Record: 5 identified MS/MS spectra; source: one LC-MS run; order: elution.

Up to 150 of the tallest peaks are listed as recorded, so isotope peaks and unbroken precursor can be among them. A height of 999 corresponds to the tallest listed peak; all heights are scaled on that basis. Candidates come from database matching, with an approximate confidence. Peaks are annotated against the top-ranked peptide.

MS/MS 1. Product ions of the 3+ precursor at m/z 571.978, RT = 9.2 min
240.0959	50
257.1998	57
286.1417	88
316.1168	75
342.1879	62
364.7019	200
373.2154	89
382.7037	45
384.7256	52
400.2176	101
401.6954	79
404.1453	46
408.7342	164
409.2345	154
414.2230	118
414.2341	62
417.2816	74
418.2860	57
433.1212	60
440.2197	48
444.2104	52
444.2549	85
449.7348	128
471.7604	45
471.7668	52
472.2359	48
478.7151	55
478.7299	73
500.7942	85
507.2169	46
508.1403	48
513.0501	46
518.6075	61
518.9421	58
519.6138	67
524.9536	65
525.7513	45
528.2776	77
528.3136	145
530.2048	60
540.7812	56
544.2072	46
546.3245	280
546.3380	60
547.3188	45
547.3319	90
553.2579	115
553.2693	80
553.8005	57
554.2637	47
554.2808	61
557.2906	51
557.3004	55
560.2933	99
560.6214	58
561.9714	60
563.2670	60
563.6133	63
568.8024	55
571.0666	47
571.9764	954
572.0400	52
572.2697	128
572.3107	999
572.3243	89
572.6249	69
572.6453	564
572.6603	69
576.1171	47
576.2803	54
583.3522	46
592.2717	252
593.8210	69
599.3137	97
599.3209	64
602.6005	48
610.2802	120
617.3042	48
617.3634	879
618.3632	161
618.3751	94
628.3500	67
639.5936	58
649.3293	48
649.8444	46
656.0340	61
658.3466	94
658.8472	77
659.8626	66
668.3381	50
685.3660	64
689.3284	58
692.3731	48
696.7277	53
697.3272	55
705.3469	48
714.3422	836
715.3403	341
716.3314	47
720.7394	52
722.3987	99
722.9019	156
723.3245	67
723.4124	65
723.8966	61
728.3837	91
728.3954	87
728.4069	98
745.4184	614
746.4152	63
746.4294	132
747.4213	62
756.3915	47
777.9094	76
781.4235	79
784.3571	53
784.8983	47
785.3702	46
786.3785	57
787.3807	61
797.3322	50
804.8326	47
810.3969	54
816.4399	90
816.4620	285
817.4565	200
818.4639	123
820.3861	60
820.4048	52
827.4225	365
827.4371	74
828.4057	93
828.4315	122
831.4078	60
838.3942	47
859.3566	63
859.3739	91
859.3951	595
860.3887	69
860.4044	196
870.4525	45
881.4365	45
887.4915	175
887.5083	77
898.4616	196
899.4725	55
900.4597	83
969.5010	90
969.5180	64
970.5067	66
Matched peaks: 572.3107 -> prec(3+) 13C, 571.9764 -> prec(3+), 617.3634 -> y_6, 714.3422 -> b_7, 745.4184 -> y_7, 572.6453 -> prec(3+) 13C2, 827.4225 -> b_8, 715.3403 -> b_7 13C, 816.4620 -> y_8, 546.3245 -> y_5, 364.7019 -> y_7-NH3(2+), 898.4616 -> b_9, 887.4915 -> y_9, 408.7342 -> y_8(2+), 618.3632 -> y_6 13C, 722.9019 -> y_14(2+) 13C, 409.2345 -> y_8(2+) 13C, 528.3136 -> y_5-H2O, 449.7348 -> b_9(2+), 828.4315 -> b_8 13C, 414.2230 -> b_8(2+), 400.2176 -> y_8-NH3(2+), 722.3987 -> y_14(2+), 599.3137 -> b_6, 658.3466 -> y_13(2+), 969.5010 -> b_10, 547.3319 -> y_5 13C, 373.2154 -> y_7(2+), 728.3954 -> y_7-NH3, 500.7942 -> y_10(2+), 444.2549 -> y_9(2+), 658.8472 -> y_13(2+) 13C, 528.2776 -> b_5, 777.9094 -> y_15-NH3(2+), 316.1168 -> int. EAD, 417.2816 -> y_4, 593.8210 -> y_12(2+), 970.5067 -> b_10 13C, 746.4152 -> y_7 13C, 257.1998 -> y_2-H2O, 697.3272 -> b_7-NH3, 899.4725 -> b_9 13C, 576.2803 -> b_12-NH3(2+), 810.3969 -> b_8-NH3, 444.2104 -> int. KEAD, 649.3293 -> b_13(2+), 649.8444 -> y_13-NH3(2+), 881.4365 -> b_9-NH3
Candidate peptides:
* AAQKEADLAAQAEAAKK (99%)
Backbone bonds with an ion: 11 of 16 | Measured neutral mass: 1712.912 Da

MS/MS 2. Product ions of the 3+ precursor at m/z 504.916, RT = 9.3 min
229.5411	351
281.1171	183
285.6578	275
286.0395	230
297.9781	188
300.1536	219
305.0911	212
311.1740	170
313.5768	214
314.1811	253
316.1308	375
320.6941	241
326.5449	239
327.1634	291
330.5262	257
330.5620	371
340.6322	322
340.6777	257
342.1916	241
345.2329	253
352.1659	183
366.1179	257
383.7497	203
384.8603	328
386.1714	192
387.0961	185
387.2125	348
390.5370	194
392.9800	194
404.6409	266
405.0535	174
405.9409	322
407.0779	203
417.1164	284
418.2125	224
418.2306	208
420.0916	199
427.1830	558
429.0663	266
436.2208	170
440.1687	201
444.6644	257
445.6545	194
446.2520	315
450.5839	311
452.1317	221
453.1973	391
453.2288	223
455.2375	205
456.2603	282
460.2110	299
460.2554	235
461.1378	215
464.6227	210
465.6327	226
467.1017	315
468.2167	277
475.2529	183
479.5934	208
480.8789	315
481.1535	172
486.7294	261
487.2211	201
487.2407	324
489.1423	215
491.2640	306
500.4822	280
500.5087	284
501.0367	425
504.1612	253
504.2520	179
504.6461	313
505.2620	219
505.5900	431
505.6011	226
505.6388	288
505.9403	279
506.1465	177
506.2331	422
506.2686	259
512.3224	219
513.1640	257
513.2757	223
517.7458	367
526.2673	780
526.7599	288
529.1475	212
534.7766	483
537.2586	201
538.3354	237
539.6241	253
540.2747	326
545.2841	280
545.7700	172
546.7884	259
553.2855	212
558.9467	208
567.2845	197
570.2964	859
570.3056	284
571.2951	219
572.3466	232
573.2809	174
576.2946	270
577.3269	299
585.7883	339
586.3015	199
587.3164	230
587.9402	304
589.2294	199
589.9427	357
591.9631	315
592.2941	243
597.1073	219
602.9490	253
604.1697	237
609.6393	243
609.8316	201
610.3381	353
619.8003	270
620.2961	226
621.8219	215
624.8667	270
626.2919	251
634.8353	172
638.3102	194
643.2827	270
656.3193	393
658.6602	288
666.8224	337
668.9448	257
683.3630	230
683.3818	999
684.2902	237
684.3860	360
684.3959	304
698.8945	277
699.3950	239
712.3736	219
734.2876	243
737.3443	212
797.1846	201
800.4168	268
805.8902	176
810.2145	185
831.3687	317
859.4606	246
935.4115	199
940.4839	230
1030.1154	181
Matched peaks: 683.3818 -> y_7, 570.2964 -> y_6, 526.2673 -> y_10-NH3(2+), 427.1830 -> b_4-H2O, 534.7766 -> y_10(2+), 684.3860 -> y_7 13C, 456.2603 -> y_4, 285.6578 -> y_6(2+), 576.2946 -> y_11-H2O(2+), 619.8003 -> b_12-H2O(2+), 342.1916 -> y_7(2+), 684.2902 -> b_6-H2O, 940.4839 -> y_9, 620.2961 -> b_12-H2O(2+) 13C, 513.2757 -> y_5, 571.2951 -> y_6 13C, 390.5370 -> y_11(3+), 634.8353 -> y_12(2+)
Candidate peptides:
* EDVTQEQLGGAKTH (90%)
Backbone bonds with an ion: 8 of 13 | Measured neutral mass: 1511.726 Da

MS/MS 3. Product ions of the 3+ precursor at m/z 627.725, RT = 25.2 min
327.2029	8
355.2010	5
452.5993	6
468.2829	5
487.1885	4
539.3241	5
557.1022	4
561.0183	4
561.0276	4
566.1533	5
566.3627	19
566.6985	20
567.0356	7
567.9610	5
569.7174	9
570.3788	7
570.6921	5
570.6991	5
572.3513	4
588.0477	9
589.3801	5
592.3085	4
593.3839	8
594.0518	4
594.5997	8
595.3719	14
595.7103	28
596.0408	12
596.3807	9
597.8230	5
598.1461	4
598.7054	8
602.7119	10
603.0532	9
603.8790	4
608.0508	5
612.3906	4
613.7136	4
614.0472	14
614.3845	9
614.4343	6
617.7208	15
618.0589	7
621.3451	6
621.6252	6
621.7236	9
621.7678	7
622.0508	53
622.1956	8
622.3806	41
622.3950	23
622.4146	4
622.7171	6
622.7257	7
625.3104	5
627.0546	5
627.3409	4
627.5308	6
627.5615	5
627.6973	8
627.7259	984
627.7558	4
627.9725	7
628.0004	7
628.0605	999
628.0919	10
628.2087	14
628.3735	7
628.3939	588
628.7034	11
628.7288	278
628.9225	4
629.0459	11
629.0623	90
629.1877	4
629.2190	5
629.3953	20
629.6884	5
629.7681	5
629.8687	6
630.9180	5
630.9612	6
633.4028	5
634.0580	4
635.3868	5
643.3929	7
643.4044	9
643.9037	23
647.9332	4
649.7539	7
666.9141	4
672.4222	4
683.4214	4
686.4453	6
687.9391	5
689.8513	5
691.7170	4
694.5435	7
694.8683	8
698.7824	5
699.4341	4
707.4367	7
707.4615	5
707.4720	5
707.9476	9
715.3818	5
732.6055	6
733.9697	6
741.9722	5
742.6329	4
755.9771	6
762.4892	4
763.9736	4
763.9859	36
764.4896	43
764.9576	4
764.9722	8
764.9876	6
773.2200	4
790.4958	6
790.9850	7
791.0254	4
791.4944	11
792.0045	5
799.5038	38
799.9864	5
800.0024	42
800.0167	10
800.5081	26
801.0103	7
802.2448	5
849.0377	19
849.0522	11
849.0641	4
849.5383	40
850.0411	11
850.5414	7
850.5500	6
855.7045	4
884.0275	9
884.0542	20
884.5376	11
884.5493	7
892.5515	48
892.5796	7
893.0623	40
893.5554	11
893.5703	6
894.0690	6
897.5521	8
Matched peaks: 627.7259 -> prec(3+), 622.0508 -> prec-NH3(3+), 892.5515 -> y_16(2+), 764.4896 -> y_13(2+) 13C, 800.0024 -> y_14(2+) 13C, 622.3806 -> prec-NH3(3+) 13C, 799.5038 -> y_14(2+), 763.9859 -> y_13(2+), 595.7103 -> y_16(3+) 13C, 800.5081 -> y_14(2+) 13C2, 884.0542 -> y_16-NH3(2+), 566.6985 -> y_15(3+) 13C, 566.3627 -> y_15(3+), 849.0377 -> y_15(2+), 595.3719 -> y_16(3+), 596.0408 -> y_16(3+) 13C2, 596.3807 -> y_16(3+) 13C3, 621.7236 -> prec-H2O(3+), 327.2029 -> a_4, 567.0356 -> y_15(3+) 13C2, 790.9850 -> y_14-NH3(2+), 884.5493 -> y_16-NH3(2+) 13C, 801.0103 -> y_14(2+) 13C3, 707.4367 -> y_12(2+), 643.3929 -> y_11(2+), 764.9876 -> y_13(2+) 13C2, 622.7171 -> prec-NH3(3+) 13C2, 790.4958 -> y_14-H2O(2+), 355.2010 -> b_4, 468.2829 -> b_5, 672.4222 -> b_12-H2O(2+), 683.4214 -> b_7
Candidate peptides:
* PSVALKSPRLRRVFVVG (90%)
Backbone bonds with an ion: 7 of 16 | Measured neutral mass: 1880.153 Da

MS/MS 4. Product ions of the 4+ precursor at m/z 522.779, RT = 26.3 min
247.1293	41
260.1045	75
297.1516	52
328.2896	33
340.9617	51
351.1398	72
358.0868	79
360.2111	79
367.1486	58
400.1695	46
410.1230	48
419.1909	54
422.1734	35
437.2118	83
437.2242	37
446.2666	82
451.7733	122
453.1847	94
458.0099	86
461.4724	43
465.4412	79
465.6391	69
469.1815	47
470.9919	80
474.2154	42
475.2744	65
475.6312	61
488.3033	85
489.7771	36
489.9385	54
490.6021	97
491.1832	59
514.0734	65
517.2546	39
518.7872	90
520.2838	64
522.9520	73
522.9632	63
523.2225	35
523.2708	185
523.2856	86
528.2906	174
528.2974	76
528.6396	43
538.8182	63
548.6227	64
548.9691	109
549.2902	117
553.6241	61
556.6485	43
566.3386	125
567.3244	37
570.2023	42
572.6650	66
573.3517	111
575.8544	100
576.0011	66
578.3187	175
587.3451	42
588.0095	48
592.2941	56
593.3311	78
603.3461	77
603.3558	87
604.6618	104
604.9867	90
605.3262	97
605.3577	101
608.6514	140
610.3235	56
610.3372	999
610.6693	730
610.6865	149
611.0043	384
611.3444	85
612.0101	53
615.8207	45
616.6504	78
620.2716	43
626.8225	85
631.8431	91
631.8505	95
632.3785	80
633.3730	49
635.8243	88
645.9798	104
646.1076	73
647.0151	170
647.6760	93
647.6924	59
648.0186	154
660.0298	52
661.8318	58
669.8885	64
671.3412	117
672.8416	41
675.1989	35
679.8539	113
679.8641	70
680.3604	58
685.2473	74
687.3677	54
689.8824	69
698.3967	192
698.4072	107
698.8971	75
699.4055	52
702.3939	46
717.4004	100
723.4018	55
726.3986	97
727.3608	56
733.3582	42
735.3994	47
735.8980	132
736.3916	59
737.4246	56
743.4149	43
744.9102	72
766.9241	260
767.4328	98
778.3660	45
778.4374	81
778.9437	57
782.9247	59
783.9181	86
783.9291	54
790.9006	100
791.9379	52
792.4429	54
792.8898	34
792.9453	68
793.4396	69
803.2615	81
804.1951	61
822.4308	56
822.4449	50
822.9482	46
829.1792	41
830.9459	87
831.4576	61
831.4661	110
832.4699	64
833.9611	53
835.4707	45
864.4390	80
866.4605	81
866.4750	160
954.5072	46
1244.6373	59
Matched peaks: 610.3372 -> y_16(3+), 610.6693 -> y_16(3+) 13C, 611.0043 -> y_16(3+) 13C2, 766.9241 -> y_13(2+), 698.3967 -> y_12(2+), 866.4750 -> y_15(2+), 605.3577 -> y_10(2+), 767.4328 -> y_13(2+) 13C, 830.9459 -> y_14(2+), 611.3444 -> y_16(3+) 13C3, 488.3033 -> y_4, 437.2118 -> int. HGEI, 360.2111 -> y_3, 260.1045 -> b_2, 698.8971 -> y_12(2+) 13C, 689.8824 -> y_12-NH3(2+), 669.8885 -> y_11(2+), 1244.6373 -> b_11-NH3, 822.4449 -> y_14-NH3(2+), 822.9482 -> y_14-NH3(2+) 13C, 247.1293 -> y_2
Candidate peptides:
* MQPAQHGEIIRHMAKLLD (99%)
Backbone bonds with an ion: 10 of 17 | Measured neutral mass: 2087.087 Da

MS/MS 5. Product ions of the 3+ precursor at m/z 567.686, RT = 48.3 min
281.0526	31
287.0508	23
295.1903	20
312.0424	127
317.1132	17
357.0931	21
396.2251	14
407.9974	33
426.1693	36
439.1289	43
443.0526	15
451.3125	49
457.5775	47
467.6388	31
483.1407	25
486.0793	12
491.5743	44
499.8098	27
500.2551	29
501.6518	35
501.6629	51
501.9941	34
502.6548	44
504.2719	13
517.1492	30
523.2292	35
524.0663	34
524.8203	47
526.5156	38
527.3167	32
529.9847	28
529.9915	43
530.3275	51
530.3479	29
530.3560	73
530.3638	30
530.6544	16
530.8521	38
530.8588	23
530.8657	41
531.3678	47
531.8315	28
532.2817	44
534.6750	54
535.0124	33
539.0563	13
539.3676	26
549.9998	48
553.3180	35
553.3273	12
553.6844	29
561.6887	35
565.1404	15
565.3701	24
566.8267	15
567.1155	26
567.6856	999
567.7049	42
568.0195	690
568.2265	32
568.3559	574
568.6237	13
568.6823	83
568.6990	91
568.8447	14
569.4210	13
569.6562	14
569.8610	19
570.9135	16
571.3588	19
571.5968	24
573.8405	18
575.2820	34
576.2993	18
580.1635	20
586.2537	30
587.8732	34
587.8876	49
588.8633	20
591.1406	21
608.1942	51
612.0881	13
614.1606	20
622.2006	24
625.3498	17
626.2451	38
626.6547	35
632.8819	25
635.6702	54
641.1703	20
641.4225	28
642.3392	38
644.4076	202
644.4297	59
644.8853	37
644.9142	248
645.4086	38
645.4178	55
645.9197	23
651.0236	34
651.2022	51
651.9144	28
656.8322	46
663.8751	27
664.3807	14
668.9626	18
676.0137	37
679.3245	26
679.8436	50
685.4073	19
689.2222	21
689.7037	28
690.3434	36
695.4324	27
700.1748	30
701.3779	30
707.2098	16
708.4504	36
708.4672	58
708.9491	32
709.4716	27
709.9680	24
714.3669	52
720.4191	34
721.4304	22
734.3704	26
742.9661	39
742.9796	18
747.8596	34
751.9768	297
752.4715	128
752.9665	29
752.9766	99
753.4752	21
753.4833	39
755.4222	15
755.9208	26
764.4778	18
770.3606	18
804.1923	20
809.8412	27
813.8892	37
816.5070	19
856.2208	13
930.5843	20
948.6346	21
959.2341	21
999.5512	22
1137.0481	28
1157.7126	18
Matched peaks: 567.6856 -> prec(3+), 568.0195 -> prec(3+) 13C, 568.3559 -> prec(3+) 13C2, 751.9768 -> y_12(2+), 644.9142 -> y_10(2+) 13C, 644.4076 -> y_10(2+), 752.4715 -> y_12(2+) 13C, 752.9766 -> y_12(2+) 13C2, 530.3560 -> y_8(2+), 645.4178 -> y_10(2+) 13C2, 534.6750 -> y_13(3+), 753.4833 -> y_12(2+) 13C3, 742.9661 -> y_12-H2O(2+), 642.3392 -> b_6, 708.4504 -> y_11(2+), 561.6887 -> prec-H2O(3+), 501.6518 -> y_12(3+), 720.4191 -> b_12-NH3(2+), 587.8732 -> y_9(2+), 535.0124 -> y_13(3+) 13C, 527.3167 -> b_5, 708.9491 -> y_11(2+) 13C, 752.9665 -> y_12(2+) 13C2, 663.8751 -> b_11-NH3(2+), 645.9197 -> y_10(2+) 13C3, 753.4752 -> y_12(2+) 13C3, 816.5070 -> y_6-NH3, 1157.7126 -> y_9-NH3, 755.4222 -> b_7, 664.3807 -> b_11-NH3(2+) 13C, 396.2251 -> b_4-H2O
Candidate peptides:
* [Acetyl]-GVSKLDILYRRLLL (90%)
Backbone bonds with an ion: 7 of 13 | Measured neutral mass: 1700.036 Da

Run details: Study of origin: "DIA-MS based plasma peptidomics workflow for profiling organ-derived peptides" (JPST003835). Sample from Mus musculus. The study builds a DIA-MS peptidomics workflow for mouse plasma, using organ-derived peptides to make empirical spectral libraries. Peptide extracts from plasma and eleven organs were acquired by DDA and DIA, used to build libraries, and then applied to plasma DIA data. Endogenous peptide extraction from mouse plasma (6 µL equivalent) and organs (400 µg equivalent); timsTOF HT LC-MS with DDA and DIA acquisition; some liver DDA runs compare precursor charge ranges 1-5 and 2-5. Sample conditions: material: liver; extract: endogenous peptide extract. Protease treatment was omitted before the peptides were measured. Spectrometer: timsTOF HT.